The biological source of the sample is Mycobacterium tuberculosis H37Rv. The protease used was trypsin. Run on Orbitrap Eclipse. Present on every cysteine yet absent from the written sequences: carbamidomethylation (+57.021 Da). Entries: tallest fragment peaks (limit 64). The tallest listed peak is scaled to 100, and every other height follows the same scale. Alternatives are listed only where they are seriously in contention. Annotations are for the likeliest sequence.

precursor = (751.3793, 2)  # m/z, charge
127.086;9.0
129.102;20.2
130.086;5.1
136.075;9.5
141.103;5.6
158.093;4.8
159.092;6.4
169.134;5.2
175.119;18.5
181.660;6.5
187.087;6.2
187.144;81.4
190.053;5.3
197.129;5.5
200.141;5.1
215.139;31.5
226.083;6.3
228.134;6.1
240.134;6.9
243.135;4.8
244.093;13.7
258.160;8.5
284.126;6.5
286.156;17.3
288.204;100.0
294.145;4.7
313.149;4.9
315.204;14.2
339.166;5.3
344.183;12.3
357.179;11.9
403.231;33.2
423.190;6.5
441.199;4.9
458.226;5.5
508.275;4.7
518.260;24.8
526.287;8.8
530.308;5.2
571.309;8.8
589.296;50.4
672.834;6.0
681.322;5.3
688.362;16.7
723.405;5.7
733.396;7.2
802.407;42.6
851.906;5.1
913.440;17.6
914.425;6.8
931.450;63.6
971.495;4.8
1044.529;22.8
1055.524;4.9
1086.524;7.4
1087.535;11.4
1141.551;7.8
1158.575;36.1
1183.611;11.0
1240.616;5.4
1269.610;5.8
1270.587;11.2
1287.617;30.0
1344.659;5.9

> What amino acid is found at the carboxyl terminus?
Arginine, symbol R.

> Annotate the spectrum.
175.12 (y1 +R), 288.20 (y2 +I), 403.23 (y3 +D), 518.26 (y4 +N[Deamidated]), 589.30 (y5 +A), 688.36 (y6 +V), 802.41 (y7 +N), 931.45 (y8 +E), 1044.53 (y9 +L), 1158.58 (y10 +N), 1287.62 (y11 +E), 215.14 (b2 +TL), 344.18 (b3 +E), 458.23 (b4 +N), 571.31 (b5 +L), 158.09 (y1-NH3), 913.44 (y8-H2O), 914.43 (y8-NH3), 1141.55 (y10-NH3), 1269.61 (y11-H2O), 1270.59 (y11-NH3), 197.13 (b2-H2O), 441.20 (b4-NH3), 187.14 (a2), 200.14 (int NL-CO), 226.08 (int EN-H2O), 228.13 (int NL), 243.14 (int LE), 244.09 (int EN), 339.17 (int LEN-H2O), 357.18 (int LEN)

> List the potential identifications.
TLENLENVAN[Deamidated]DIR (0.99)

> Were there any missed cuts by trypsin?
Count: 0.

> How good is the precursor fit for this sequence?
Calculated m/z: 751.3783; error: +1.4 ppm.

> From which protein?
Uncharacterized oxidoreductase Rv1543 (Rv1543, P9WGS1), residues 86 to 98.

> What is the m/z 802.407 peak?
m/z 802.407 is labelled y7, which refers to the last 7 residues (NVANDIR), charge 1+.